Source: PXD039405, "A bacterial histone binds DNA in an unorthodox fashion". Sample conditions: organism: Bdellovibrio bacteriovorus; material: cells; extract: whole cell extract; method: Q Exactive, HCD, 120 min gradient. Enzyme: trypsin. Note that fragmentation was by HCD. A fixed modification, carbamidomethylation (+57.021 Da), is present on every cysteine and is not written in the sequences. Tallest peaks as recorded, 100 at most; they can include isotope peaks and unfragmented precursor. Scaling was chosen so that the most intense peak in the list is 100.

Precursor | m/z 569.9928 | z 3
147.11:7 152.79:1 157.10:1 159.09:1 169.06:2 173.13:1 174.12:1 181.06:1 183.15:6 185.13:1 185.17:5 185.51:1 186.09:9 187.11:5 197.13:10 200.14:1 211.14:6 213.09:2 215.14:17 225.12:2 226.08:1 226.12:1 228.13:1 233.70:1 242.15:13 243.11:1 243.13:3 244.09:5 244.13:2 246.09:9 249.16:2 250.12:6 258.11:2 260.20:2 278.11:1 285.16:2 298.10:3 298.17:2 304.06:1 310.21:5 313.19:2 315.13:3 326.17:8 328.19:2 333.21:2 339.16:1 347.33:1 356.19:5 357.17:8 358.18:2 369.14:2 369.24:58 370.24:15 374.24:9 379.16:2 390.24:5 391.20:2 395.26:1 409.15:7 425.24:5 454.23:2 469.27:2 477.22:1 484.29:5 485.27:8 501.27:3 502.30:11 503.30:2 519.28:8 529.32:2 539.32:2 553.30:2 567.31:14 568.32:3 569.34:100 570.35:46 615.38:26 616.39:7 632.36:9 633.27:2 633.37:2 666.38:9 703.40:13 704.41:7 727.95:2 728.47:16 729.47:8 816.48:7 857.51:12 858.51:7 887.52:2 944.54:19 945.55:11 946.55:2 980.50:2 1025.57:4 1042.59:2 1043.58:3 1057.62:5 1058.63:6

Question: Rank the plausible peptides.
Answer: IQDPIVGQEILQNLK
P(correct): 0.95

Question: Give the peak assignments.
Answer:
| m/z | ion |
|---|---|
| 147.11 | y(1) |
| 260.20 | y(2) |
| 374.24 | y(3) |
| 502.30 | y(4) |
| 615.38 | y(5) |
| 728.47 | y(6) |
| 857.51 | y(7) |
| 1042.59 | y(9) |
| 242.15 | b(2) |
| 357.17 | b(3) |
| 454.23 | b(4) |
| 567.31 | b(5) |
| 666.38 | b(6) |
| 980.50 | b(9) |
| 484.29 | y(4)-H2O |
| 485.27 | y(4)-NH3 |
| 225.12 | b(2)-NH3 |
| 339.16 | b(3)-H2O |
| 539.32 | a(5) |
| 285.16 | int. VGQ |
| 310.21 | int. PIV |
| 315.13 | int. GQE |
| 326.17 | int. DPI |
| 356.19 | int. LQN |
| 425.24 | int. DPIV |
| 469.27 | int. ILQN |
| 358.18 | b(3) M+1 |
| 503.30 | y(4) M+1 |
| 568.32 | b(5) M+1 |
| 616.39 | y(5) M+1 |
| 729.47 | y(6) M+1 |
| 858.51 | y(7) M+1 |
| 1043.58 | y(9) M+1 |

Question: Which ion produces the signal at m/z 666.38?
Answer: m/z 666.38 is assigned as b(6), that is, the first 6 residues (IQDPIV), charge 1+.

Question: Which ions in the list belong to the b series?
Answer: b2, b3, b4, b5, b6 and b9.